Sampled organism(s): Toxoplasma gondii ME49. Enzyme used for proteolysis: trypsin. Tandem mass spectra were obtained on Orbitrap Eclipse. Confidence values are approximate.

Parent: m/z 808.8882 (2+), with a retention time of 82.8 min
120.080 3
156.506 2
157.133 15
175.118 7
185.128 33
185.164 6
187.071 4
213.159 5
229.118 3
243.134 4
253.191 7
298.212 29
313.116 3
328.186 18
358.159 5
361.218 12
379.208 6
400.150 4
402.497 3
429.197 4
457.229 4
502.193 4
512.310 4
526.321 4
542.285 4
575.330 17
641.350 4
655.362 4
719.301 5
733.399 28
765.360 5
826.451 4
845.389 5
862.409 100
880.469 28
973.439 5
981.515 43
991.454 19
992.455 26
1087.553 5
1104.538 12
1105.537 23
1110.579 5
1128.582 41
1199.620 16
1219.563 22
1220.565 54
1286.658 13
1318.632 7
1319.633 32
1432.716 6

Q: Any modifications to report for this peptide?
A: No, there is none to report.

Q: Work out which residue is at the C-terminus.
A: R = arginine.

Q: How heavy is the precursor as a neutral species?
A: 1615.762 Da [(m/z − 1.00728) × 2].

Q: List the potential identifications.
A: ADGSSAFTFGTPVGFR (0.99)

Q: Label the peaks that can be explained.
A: y1 = 175.118 | y3 = 379.208 | y5 = 575.330 | y7 = 733.399 | y8 = 880.469 | y9 = 981.515 | y10 = 1128.582 | y11 = 1199.620 | y12 = 1286.658 | b2 = 187.071 | y10-H2O = 1110.579 | b4-H2O = 313.116 | b5-H2O = 400.150 | b8-H2O = 719.301 | b13-H2O = 1220.565 | imm(F) = 120.080

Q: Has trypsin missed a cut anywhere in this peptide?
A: Zero missed sites.

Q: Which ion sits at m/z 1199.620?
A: The ion at m/z 1199.620 is y11, corresponding to the last 11 residues (AFTFGTPVGFR), charge 1+.